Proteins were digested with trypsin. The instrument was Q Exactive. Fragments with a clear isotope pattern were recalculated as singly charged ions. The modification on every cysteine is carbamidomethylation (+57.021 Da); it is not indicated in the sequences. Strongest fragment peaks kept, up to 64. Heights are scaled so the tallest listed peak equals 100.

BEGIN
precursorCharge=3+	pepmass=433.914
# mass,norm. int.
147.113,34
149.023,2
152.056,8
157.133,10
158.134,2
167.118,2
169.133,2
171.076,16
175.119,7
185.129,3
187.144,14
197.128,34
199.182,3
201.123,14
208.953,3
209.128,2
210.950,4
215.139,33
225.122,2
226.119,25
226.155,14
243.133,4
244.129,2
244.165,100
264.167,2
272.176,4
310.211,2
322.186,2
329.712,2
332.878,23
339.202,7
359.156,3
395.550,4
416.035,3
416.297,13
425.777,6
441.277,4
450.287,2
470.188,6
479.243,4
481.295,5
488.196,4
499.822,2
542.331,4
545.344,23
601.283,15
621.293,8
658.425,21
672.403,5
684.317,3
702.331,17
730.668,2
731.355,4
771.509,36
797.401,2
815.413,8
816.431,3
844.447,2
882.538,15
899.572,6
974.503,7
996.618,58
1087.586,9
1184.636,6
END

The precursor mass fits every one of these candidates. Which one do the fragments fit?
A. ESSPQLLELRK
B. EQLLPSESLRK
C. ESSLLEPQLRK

It is A, ESSPQLLELRK. Per candidate, the matched b and y ions number 10 for A, 3 for B and 4 for C.

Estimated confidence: 99%
Peak annotations: y1 = 147.113, y4-H2O(2+) = 264.167, y5(2+) = 329.712, y8(3+) = 332.878, internal PQL = 339.202, y3 = 416.297, y7-H2O(2+) = 441.277, y7(2+) = 450.287, y9(2+) = 542.331, y4 = 545.344, y5 = 658.425, y6 = 771.509, y7-NH3 = 882.538, y7 = 899.572, y8 = 996.618